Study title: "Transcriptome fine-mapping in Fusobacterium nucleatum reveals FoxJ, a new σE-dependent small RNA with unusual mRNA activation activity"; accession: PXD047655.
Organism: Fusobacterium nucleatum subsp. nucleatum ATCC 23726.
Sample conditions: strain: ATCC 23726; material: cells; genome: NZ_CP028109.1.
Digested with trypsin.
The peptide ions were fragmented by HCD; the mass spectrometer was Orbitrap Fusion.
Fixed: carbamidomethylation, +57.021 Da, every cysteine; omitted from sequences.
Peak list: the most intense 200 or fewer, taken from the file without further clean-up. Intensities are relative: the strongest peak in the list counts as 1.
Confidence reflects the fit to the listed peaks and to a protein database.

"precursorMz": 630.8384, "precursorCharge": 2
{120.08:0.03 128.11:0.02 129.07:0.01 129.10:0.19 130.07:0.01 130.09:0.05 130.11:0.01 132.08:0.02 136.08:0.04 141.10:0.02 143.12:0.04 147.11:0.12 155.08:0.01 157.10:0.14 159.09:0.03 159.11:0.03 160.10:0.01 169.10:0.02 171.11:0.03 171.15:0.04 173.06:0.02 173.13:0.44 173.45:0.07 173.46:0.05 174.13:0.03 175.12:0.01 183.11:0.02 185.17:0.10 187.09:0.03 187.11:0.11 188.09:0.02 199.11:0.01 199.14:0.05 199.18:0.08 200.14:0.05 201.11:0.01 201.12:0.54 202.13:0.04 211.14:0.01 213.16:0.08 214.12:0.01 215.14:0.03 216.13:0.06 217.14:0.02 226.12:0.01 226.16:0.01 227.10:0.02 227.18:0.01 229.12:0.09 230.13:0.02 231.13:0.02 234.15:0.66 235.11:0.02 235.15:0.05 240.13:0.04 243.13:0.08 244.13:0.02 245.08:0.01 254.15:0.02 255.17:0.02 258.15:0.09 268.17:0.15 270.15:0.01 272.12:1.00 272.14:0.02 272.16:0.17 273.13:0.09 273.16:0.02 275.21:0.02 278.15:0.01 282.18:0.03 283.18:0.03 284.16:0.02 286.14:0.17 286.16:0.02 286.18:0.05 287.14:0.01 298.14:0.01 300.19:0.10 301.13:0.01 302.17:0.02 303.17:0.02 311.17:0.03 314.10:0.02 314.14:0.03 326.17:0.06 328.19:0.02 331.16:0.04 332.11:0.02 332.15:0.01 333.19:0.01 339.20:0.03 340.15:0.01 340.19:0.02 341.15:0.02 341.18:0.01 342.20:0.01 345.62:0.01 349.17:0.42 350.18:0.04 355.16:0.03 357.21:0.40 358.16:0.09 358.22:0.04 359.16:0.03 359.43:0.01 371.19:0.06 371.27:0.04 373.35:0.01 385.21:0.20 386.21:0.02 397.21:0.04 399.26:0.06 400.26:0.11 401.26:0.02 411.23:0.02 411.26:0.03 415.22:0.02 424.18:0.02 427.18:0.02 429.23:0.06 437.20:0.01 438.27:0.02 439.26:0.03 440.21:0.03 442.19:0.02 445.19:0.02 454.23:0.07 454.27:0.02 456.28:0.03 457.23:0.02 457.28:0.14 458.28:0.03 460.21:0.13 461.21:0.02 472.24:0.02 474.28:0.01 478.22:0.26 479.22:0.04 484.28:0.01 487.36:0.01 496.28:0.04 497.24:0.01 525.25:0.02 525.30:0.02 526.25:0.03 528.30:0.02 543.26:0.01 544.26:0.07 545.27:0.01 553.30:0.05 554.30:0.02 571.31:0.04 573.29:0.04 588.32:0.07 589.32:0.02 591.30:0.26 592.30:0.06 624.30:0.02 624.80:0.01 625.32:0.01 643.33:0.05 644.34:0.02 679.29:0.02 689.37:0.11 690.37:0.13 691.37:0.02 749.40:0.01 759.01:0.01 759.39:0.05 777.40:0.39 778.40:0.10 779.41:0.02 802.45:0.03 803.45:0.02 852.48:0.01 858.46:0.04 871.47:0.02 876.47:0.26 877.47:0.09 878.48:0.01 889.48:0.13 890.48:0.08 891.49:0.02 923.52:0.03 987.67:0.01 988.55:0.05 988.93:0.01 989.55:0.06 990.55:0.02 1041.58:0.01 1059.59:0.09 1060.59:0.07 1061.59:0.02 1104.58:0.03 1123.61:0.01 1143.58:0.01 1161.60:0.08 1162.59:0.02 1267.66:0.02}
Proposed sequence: VGDIVSVIEN(deam)SK 0.99
Mods: deamidation on N10; Calculated monoisotopic mass: 1259.6609 Da; Share of listed intensity explained: 65%; Bond coverage: 11 of 11; Source protein: Small ribosomal subunit protein uS4 (rpsD, Q8RE43); Species: Fusobacterium nucleatum; Neutral mass: 1259.662 Da
Assigned peaks: 147.11 = y1 | 234.15 = y2 | 349.17 = y3 | 478.22 = y4 | 591.30 = y5 | 690.37 = y6 | 777.40 = y7 | 876.47 = y8 | 989.55 = y9 | 1104.58 = y10 | 1161.60 = y11 | 157.10 = b2 | 272.12 = b3 | 385.21 = b4 | 484.28 = b5 | 571.31 = b6 | 130.09 = y1-17 | 216.13 = y2-18 | 331.16 = y3-18 | 332.15 = y3-17 | 460.21 = y4-18 | 573.29 = y5-18 | 759.39 = y7-18 | 858.46 = y8-18 | 1143.58 = y11-18 | 553.30 = b6-18 | 129.10 = a2 | 244.13 = a3 | 357.21 = a4 | 456.28 = a5 | 159.11 = int. VS-28 | 169.10 = int. VS-18 | 173.06 = int. GD | 185.17 = int. IV-28 | 187.11 = int. VS | 201.12 = int. DI-28 | 213.16 = int. IV | 215.14 = int. IE-28 | 229.12 = int. DI | 243.13 = int. IE | 245.08 = int. EN(deam) | 268.17 = int. VSV-18 | 282.18 = int. IVS-18 | 286.14 = int. GDI | 286.18 = int. VSV | 300.19 = int. IVS | 314.10 = int. EN(deam)S-18 | 328.19 = int. DIV | 332.11 = int. EN(deam)S | 340.15 = int. IEN(deam)-18 | 342.20 = int. VIE | 358.16 = int. IEN(deam) | 399.26 = int. IVSV | 415.22 = int. DIVS | 429.23 = int. SVIE | 445.19 = int. IEN(deam)S | 130.11 = a2 13C | 202.13 = int. DI-28 13C | 217.14 = y2-18 13C | 235.15 = y2 13C | 273.13 = b3 13C | 287.14 = int. GDI 13C | 350.18 = y3 13C | 358.22 = a4 13C | 386.21 = b4 13C | 461.21 = y4-18 13C | 479.22 = y4 13C | 554.30 = b6-18 13C | 592.30 = y5 13C | 691.37 = y6 13C | 778.40 = y7 13C | 779.41 = y7 13C2 | 877.47 = y8 13C | 878.48 = y8 13C2 | 990.55 = y9 13C | 1162.59 = y11 13C